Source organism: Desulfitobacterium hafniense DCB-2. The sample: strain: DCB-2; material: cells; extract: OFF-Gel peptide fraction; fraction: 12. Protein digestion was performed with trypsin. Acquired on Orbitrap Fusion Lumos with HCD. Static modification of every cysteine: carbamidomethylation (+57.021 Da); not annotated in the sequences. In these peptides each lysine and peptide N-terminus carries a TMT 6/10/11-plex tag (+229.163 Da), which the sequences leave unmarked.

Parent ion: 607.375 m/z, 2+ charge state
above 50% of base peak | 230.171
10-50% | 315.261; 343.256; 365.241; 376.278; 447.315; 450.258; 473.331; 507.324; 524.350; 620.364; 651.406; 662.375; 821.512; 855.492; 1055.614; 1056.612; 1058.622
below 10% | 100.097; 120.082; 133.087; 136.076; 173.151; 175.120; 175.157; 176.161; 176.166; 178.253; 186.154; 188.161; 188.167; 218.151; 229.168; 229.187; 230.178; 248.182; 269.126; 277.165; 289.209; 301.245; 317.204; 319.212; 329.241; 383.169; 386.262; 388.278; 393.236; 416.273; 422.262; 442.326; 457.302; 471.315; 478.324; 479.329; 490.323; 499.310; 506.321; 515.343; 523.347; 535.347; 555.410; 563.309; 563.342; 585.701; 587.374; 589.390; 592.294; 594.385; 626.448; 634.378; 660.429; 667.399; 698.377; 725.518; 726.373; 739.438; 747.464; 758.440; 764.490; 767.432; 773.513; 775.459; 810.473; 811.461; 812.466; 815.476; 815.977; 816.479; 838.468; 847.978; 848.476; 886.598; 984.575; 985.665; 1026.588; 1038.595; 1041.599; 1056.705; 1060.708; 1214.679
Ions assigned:
- y1 +K, 376.278
- y2 +A, 447.315
- y3 +F, 594.385
- y4 +G, 651.406
- y5 +L, 764.490
- y6 +G, 821.512
- b1 +Y, 393.236
- b2 +G, 450.258
- b3 +L, 563.342
- b4 +G, 620.364
- b5 +F, 767.432
- b6 +A, 838.468
- y4-NH3, 634.378
- y5-NH3, 747.464
- a1, 365.241
- a2, 422.262
- a3, 535.347
- a5, 739.438
- a6, 810.473
- Imm-F, 120.082
- Imm-Y, 136.076
- whole tag, 230.171
Candidate peptides:
  YGLGFAK [0.99]
Modified residues: only the fixed ones
Formula: C53[13C]8H94N10[15N]2O13
Calculated mass: 1212.7272 Da
Matched intensity: 39%
Cleavages seen: 6 of 6
Source protein: Carbamoyl-phosphate synthase, large subunit (Dhaf_0352, B8G1P6)
Location: 404-410
Species: Desulfitobacterium hafniense
Neutral mass: 1212.735 Da
Residues the ladder does not order: none
Likely co-fragmented peptide: VIIAVNK, 2+, precursor 607.92. Ions: b2 442.326, y2 490.323, b3 555.410, y3 589.390, b4 626.448, y4 660.429, b5 725.518, y5 773.513, y6 886.598